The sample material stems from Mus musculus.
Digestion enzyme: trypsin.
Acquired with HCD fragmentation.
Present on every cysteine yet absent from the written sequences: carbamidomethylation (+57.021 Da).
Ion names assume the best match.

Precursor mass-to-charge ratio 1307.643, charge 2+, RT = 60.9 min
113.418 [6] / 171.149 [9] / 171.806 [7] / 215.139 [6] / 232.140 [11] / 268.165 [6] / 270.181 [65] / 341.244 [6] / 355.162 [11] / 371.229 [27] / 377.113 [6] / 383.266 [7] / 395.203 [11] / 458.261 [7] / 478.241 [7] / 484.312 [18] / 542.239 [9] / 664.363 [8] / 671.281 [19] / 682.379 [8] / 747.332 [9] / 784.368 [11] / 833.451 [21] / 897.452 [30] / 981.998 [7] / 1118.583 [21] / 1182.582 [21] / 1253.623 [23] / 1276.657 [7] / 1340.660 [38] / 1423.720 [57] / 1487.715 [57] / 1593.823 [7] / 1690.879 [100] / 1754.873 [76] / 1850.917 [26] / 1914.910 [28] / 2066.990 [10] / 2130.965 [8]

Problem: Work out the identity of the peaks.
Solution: y2 at 232.140, y3 at 395.203, y4 at 542.239, y5 at 671.281, y6 at 784.368, y7 at 897.452, y10 at 1182.582, y11 at 1253.623, y12 at 1340.660, y13 at 1487.715, y16 at 1754.873, y17 at 1914.910, y19 at 2130.965, b3 at 270.181, b4 at 383.266, b5 at 484.312, y4-CH4SO at 478.241, y7-CH4SO at 833.451, y10-CH4SO at 1118.583, y12-CH4SO at 1276.657, y13-CH4SO at 1423.720, y15-CH4SO at 1593.823, y16-CH4SO at 1690.879, y17-CH4SO at 1850.917, y19-CH4SO at 2066.990, b7-H2O at 682.379, internal-LT at 215.139, internal-PGI at 268.165, internal-SEC at 377.113

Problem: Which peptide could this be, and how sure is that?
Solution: GVILTSECPGIFSAGLDLLEM[Oxidation]YGR
Est. probability: 0.99
Next best: nothing close

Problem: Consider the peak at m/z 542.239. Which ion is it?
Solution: The signal at m/z 542.239 is annotated y4: the last 4 residues (MYGR), charge 1+.